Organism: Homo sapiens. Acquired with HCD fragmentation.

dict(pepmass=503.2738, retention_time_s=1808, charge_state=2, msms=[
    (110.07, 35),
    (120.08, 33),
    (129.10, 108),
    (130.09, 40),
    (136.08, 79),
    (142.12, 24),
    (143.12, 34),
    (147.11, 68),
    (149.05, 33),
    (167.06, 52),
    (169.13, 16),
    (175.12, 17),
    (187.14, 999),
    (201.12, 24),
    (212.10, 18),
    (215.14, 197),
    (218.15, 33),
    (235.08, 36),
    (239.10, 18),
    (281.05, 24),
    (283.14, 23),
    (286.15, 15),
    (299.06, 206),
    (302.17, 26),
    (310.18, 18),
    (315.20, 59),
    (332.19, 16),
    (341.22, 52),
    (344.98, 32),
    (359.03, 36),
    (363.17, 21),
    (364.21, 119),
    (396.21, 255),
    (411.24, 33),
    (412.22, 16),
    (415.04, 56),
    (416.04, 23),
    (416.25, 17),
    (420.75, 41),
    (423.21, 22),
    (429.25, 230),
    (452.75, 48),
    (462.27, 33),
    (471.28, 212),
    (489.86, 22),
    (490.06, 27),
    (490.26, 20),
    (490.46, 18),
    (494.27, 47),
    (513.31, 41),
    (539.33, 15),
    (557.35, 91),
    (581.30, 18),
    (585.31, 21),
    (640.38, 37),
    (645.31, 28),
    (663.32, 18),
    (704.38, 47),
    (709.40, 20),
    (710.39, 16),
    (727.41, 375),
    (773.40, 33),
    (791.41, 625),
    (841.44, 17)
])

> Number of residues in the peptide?
Peptide length = 9 residues.

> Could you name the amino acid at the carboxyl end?
That is lysine (K).

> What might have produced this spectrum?
TISM[+15.9949]KPNAK
How sure: 99%
Runners-up: nothing close

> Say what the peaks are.
y1-H2O+ at 129.10 | y1-NH3+ at 130.09 | y1+ at 147.11 | a2+ at 187.14 | y2-NH3+ at 201.12 | PN internal at 212.10 | b2+ at 215.14 | y2+ at 218.15 | SM[+15.9949] internal at 235.08 | PNA internal at 283.14 | b3+ at 302.17 | y3+ at 332.19 | SM[+15.9949]K internal at 363.17 | y7-CH4SO++ at 364.21 | y7++ at 396.21 | y4-H2O+ at 411.24 | y4-NH3+ at 412.22 | y8-CH4SO++ at 420.75 | y4+ at 429.25 | y8++ at 452.75 | precursor-CH4SO++ at 471.28 | precursor-H2O++ at 494.27 | b5-CH4SO+ at 513.31 | y5+ at 557.35 | y6-CH4SO+ at 640.38 | y6+ at 704.38 | y7-CH4SO+ at 727.41 | y7-H2O+ at 773.40 | y7+ at 791.41

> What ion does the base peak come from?
m/z 187.14 is assigned as a2+, that is, the first 2 residues (TI), charge 1+, minus CO.